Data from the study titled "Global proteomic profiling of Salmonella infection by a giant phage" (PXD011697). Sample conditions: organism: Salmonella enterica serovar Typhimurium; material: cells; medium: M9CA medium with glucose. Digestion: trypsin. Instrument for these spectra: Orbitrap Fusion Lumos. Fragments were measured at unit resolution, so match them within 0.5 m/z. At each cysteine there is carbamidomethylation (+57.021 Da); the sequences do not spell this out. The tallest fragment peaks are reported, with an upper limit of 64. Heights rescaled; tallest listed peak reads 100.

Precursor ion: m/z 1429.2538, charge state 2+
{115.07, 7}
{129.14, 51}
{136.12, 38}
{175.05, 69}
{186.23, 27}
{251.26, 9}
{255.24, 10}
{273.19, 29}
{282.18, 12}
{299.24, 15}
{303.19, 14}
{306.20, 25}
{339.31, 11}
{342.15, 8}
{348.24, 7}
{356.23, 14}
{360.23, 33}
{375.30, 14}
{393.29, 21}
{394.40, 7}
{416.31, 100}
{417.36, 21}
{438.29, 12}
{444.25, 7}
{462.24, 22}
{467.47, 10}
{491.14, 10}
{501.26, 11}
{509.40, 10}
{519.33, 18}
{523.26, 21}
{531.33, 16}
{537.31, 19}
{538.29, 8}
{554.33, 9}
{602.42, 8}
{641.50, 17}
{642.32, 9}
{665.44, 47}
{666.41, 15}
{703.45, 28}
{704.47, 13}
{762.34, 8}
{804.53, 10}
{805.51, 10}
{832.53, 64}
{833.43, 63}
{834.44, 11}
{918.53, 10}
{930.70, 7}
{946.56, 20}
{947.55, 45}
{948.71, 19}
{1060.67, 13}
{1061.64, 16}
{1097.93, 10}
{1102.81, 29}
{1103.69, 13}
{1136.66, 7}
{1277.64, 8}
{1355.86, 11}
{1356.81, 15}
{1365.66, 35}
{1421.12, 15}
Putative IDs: {"AAYSSGKPAIGVGAGNTPVVIDETADIKR": "99%"}
Modifications: none
Theoretical neutral mass: 2856.4981 Da
Share of listed intensity explained: 55%
Bond coverage: 16 of 28
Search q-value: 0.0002
Neutral mass: 2856.493 Da
Order not shown by the fragments: A1-Y3, S5-G6, A9-I10, G11-T17, P18-V20
Matched peaks:
{115.07, 7} a2
{129.14, 51} ?
{136.12, 38} Imm-Y
{175.05, 69} y1
{186.23, 27} ?
{251.26, 9} ?
{255.24, 10} ?
{273.19, 29} ?
{282.18, 12} ?
{299.24, 15} ?
{303.19, 14} y2
{306.20, 25} b3
{339.31, 11} ?
{342.15, 8} ?
{348.24, 7} ?
{356.23, 14} ?
{360.23, 33} ?
{375.30, 14} b4-H2O
{393.29, 21} b4
{394.40, 7} b4 isotope
{416.31, 100} y3
{417.36, 21} y3 isotope
{438.29, 12} ?
{444.25, 7} ?
{462.24, 22} b5-H2O
{467.47, 10} ?
{491.14, 10} ?
{501.26, 11} ?
{509.40, 10} ?
{519.33, 18} b6-H2O
{523.26, 21} ?
{531.33, 16} y4
{537.31, 19} b6
{538.29, 8} b6 isotope
{554.33, 9} ?
{602.42, 8} y5
{641.50, 17} ?
{642.32, 9} ?
{665.44, 47} b7
{666.41, 15} b7 isotope
{703.45, 28} y6
{704.47, 13} y6 isotope
{762.34, 8} b8
{804.53, 10} ?
{805.51, 10} ?
{832.53, 64} y7
{833.43, 63} ?
{834.44, 11} ?
{918.53, 10} a10
{930.70, 7} y8-NH3
{946.56, 20} b10
{947.55, 45} y8
{948.71, 19} y8 isotope
{1060.67, 13} y9
{1061.64, 16} ?
{1097.93, 10} ?
{1102.81, 29} ?
{1103.69, 13} ?
{1136.66, 7} ?
{1277.64, 8} ?
{1355.86, 11} y12
{1356.81, 15} ?
{1365.66, 35} ?
{1421.12, 15} ?